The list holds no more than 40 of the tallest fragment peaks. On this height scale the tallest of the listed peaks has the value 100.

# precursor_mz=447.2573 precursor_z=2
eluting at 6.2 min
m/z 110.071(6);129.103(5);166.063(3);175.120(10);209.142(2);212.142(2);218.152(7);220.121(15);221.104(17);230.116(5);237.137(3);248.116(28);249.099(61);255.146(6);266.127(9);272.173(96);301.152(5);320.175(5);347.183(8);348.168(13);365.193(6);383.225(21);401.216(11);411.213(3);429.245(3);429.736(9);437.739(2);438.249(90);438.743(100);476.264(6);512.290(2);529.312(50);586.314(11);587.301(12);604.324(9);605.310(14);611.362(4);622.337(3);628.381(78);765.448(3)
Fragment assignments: 175.120 y1, 272.173 y2, 401.216 y3, 529.312 y4, 628.381 y5, 765.448 y6, 383.225 y6++, 266.127 b2, 365.193 b3, 622.337 b5, 255.146 y2-NH3, 512.290 y4-NH3, 248.116 b2-H2O, 249.099 b2-NH3, 347.183 b3-H2O, 348.168 b3-NH3, 476.264 b4-NH3, 604.324 b5-H2O, 605.310 b5-NH3, 438.249 parent-H2O++, 438.743 parent-NH3++, 209.142 int HV-CO, 237.137 int HV, 110.071 imm. H
Peptide matches:
- QHVKEPR, strong, 90%
Theoretical neutral mass: 892.4879 Da
Cleavages seen: 6 of 6
Measured neutral mass: 892.500 Da
Order taken from the database: none

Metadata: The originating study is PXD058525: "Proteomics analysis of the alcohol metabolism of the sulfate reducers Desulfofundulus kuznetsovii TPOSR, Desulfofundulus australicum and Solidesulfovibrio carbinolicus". Sample details: material: cells; genotype: wild type; treatment: electron donor: ethanol; dose: 20 mM; medium: sulfate basal medium with cobalt and vitamin B12; time: mid-exponential phase. Cleaved with trypsin. Mass spectrometer: Orbitrap Exploris 480. Fragmentation method: HCD.